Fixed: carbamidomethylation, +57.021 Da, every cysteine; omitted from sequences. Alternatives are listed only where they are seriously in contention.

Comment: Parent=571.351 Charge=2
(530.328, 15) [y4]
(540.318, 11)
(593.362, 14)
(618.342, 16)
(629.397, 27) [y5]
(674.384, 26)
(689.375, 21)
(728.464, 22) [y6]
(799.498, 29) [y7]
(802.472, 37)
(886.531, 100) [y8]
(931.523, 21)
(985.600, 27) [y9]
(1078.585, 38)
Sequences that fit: {"GVVSAVVELLR": 0.99}
Mods: none
Monoisotopic mass: 1140.6867 Da
Bonds covered: 6 of 10
Neutral mass: 1140.687 Da
Order taken from the database: G1-V2, E8-R11

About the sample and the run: Species of origin: Arabidopsis thaliana. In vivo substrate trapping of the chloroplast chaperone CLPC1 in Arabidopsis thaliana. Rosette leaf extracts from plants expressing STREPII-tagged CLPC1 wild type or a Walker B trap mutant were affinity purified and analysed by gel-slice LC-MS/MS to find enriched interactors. Conditions of this sample: material: rosette leaf, StrepTactin affinity eluate. The digesting enzyme was trypsin. These spectra were measured on Q Exactive.